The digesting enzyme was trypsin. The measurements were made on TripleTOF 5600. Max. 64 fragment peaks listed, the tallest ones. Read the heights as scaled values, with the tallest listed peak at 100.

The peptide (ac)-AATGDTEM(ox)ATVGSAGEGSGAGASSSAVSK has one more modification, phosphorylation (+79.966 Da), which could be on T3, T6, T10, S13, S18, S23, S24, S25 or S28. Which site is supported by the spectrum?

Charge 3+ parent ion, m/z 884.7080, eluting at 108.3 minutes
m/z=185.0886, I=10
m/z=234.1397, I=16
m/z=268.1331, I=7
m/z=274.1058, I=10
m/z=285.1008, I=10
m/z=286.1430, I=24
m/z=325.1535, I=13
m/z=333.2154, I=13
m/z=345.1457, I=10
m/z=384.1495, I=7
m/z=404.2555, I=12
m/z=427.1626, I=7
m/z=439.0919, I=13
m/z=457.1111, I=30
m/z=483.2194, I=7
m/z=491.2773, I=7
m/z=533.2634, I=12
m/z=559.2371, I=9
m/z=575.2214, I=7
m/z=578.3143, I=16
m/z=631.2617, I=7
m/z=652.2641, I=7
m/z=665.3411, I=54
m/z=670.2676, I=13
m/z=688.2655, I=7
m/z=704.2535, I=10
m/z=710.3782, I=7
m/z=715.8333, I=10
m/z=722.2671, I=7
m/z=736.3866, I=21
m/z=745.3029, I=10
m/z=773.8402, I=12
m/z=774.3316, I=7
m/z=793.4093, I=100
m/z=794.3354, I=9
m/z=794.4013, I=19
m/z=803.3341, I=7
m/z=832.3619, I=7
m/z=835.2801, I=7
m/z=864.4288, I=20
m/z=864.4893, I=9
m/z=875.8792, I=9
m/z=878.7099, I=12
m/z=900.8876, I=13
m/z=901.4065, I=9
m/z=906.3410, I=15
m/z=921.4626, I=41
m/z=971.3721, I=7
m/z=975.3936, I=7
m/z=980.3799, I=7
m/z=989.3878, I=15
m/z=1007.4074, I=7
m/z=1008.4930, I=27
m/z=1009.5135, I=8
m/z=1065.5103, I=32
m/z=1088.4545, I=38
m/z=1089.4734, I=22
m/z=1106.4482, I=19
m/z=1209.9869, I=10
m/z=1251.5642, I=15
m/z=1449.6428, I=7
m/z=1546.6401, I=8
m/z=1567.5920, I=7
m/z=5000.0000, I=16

The site that agrees with y17(2+) at 745.3029, b10 at 1007.4074 and b11 at 1106.4482 is S13 and not T10. Take y12 at 1008.4930, y13 at 1065.5103 and y15 at 1251.5642: this evidence fits S13 and not S18. For y17(2+) at 745.3029, b9 at 906.3410 and b11 at 1106.4482, S13 gives a match and placement on T6 gives none. Position of the modification: S13. Written out: (ac)-AATGDTEM(ox)ATVGS(ph)AGEGSGAGASSSAVSK.

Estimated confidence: 95%
Peak assignments:
mz,ion
185.0886,b2
268.1331,b3-H2O
286.1430,b3
325.1535,b4-H2O
333.2154,y3
404.2555,y4
491.2773,y5
533.2634,y13(2+)
559.2371,b6
578.3143,y6
665.3411,y7
670.2676,b7-H2O
688.2655,b7
736.3866,y8
745.3029,y17(2+)
793.4093,y9
864.4288,y10
878.7099,precursor-H2O(3+)
900.8876,y21-NH3(2+)
906.3410,b9
921.4626,y11
989.3878,b10-H2O
1007.4074,b10
1008.4930,y12
1065.5103,y13
1088.4545,b11-H2O
1106.4482,b11
1251.5642,y15
1546.6401,y18